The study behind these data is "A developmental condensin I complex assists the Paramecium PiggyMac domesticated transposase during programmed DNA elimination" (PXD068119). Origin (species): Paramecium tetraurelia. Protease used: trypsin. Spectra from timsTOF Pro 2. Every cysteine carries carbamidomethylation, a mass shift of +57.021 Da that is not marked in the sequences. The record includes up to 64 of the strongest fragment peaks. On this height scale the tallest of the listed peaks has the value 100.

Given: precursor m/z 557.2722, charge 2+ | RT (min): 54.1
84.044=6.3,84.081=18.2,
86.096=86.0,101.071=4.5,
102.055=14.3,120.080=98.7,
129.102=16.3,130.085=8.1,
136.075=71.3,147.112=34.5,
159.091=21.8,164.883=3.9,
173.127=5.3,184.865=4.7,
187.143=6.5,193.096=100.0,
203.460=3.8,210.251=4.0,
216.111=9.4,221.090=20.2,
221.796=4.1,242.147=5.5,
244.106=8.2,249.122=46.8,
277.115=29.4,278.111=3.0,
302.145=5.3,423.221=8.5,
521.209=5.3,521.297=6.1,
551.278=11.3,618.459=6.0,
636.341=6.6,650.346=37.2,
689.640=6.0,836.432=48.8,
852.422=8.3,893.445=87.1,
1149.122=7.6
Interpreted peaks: y1 at 147.112; y3 at 423.221; y4 at 551.278; y5 at 650.346; y6 at 836.432; y7 at 893.445; b2 at 221.090; b3 at 278.111; y1-18 at 129.102; y1-17 at 130.085; a2 at 193.096; internal-GW-28 at 216.111; internal-GW at 244.106; internal-FE-28 at 249.122; internal-FE at 277.115; imm(E-18) at 84.044; imm(K-17) at 84.081; imm(Q) at 101.071; imm(E) at 102.055; imm(F) at 120.080; imm(Y) at 136.075; imm(W) at 159.091
Proposed sequence: GYGWVQFEK
Confidence: 99%
Modified residues: none
Precursor error: +0.7 ppm
Neutral mass: 1112.530 Da